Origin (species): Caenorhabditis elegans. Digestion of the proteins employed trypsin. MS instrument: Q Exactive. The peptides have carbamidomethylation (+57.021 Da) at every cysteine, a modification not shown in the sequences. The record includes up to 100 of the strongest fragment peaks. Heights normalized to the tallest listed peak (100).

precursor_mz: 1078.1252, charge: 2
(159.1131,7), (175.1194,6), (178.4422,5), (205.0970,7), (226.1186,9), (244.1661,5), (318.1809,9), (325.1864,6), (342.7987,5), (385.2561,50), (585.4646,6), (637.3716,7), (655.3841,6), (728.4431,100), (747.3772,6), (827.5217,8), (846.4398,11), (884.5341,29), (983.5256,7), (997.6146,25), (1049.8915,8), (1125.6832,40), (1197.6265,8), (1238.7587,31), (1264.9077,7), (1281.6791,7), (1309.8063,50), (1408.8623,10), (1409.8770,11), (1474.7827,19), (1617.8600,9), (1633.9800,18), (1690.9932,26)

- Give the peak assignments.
  175.1194 is y1; 385.2561 is y3; 728.4431 is y6; 827.5217 is y7; 884.5341 is y8; 997.6146 is y9; 1125.6832 is y10; 1238.7587 is y11; 1309.8063 is y12; 1408.8623 is y13; 1633.9800 is y15; 1690.9932 is y16; 205.0970 is b2; 318.1809 is b3; 747.3772 is b7; 846.4398 is b8; 226.1186 is int PQ; 325.1864 is int PQV; 1409.8770 is y13 M+1

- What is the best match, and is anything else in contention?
  GFLFGPQVAIQLGVPFVPIR
Certainty: secure

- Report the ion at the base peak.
  The ion at m/z 728.4431 is y6, corresponding to the last 6 residues (PFVPIR), charge 1+.